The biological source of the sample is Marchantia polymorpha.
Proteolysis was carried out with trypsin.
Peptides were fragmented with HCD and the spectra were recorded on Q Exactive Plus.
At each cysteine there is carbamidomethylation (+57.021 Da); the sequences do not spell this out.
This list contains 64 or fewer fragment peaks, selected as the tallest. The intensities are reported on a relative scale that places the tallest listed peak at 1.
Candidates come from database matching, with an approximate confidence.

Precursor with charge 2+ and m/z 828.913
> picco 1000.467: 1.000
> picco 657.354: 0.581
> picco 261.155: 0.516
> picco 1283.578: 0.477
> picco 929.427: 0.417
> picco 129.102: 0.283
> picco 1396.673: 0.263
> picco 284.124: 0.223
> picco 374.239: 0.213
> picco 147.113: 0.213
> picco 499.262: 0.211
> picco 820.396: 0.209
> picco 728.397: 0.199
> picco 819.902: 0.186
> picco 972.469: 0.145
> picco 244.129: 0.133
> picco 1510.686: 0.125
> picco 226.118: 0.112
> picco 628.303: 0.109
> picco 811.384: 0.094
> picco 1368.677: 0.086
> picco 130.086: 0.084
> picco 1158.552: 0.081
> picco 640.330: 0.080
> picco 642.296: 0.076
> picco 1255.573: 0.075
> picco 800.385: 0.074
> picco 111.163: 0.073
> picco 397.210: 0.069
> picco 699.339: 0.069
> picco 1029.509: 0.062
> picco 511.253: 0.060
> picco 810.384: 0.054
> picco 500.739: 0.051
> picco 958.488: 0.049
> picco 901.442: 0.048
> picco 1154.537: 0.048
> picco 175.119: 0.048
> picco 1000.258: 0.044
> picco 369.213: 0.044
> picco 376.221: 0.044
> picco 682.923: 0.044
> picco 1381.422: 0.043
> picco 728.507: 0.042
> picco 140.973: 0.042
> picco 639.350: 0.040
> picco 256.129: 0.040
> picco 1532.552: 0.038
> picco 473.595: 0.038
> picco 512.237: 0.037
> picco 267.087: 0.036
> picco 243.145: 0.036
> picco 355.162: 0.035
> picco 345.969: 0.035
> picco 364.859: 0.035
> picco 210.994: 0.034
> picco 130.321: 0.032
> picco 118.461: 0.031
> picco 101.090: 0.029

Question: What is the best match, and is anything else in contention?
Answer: LRNDEATEAPGEINK
Est. probability: 99%

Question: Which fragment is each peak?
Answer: 147.113 y1, 261.155 y2, 374.239 y3, 657.354 y6, 728.397 y7, 958.488 y9, 1029.509 y10, 1158.552 y11, 499.262 b4, 628.303 b5, 699.339 b6, 800.385 b7, 929.427 b8, 1000.467 b9, 500.739 b9(2+), 1154.537 b11, 1283.578 b12, 642.296 b12(2+), 1396.673 b13, 1510.686 b14, 129.102 y1-18, 130.086 y1-17, 243.145 y2-18, 244.129 y2-17, 639.350 y6-18, 640.330 y6-17, 1255.573 y12-18, 972.469 a9, 1368.677 a13, 819.902 p-18(2+), 820.396 p-17(2+), 226.118 int(APG), 284.124 int(PGE), 355.162 int(EAPG), 511.253 int(PGEIN)

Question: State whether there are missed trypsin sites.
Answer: 1: after R2.

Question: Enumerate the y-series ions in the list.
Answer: y1, y2, y3, y6, y7, y9, y10 and y11.

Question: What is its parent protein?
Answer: NADH:flavin oxidoreductase/NADH oxidase N-terminal domain-containing protein (Mp_5g09670, A0AAF6BGP0), residues 29 to 43.

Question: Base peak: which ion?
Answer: The annotation at m/z 1000.467 is b9, which stands for the first 9 residues (LRNDEATEA), charge 1+.